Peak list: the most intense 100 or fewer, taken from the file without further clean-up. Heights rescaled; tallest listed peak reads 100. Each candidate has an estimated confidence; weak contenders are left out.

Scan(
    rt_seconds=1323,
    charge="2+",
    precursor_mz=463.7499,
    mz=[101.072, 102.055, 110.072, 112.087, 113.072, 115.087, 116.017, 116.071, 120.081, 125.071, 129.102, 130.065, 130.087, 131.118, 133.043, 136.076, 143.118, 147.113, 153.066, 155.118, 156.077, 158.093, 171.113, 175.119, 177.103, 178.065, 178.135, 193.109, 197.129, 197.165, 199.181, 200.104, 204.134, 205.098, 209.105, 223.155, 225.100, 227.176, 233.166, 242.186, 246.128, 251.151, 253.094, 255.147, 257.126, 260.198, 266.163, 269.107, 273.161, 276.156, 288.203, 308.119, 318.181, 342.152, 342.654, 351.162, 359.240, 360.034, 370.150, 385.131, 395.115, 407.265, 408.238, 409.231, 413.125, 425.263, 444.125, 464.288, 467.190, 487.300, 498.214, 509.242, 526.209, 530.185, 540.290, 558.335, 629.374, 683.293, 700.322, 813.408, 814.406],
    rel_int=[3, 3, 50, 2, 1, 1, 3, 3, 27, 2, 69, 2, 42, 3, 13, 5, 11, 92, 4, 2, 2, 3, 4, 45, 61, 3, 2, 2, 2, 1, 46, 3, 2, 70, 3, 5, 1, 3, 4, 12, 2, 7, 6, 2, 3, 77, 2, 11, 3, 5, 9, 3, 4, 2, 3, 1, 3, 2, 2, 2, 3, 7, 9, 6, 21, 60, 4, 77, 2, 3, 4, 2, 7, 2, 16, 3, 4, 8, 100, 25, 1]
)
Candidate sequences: {"IIC[Carbamidomethyl]DHIR": 0.99}
Modifications: carbamidomethylation on C3
Matched intensity: 37%
Backbone bonds with an ion: 6 of 6
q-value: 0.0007
Precursor neutral mass: 925.485 Da
Order not shown by the fragments: none
Peak identities:
m/z 700.322: y5
m/z 425.263: y3
m/z 110.072: H immonium
m/z 199.181: a2
m/z 175.119: y1
m/z 813.408: y6
m/z 413.125: C[Carbamidomethyl]DH internal
m/z 540.290: y4
m/z 133.043: C(cam) immonium
m/z 408.238: y3-NH3
m/z 288.203: y2
m/z 683.293: y5-NH3
m/z 526.209: IC[Carbamidomethyl]DH internal
m/z 158.093: y1-NH3
m/z 227.176: b2
m/z 112.087: R-NH3 immonium
m/z 342.152: y5-NH3 2+
m/z 814.406: y6 13C
Likely co-fragmented peptide: HMTC[Carbamidomethyl]TQAAQIAR/3 at m/z 463.23, with b2 269.107, y3 359.240, y4 487.300, b4 530.185, y5 558.335, y6 629.374

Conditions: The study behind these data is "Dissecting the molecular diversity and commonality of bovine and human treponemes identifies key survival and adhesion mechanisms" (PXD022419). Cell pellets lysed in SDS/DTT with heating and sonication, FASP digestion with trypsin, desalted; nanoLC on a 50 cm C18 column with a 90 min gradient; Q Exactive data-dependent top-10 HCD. Recorded for this sample: material: cell pellet. Proteolysis was carried out with trypsin. Measurements were performed with Q Exactive as the instrument.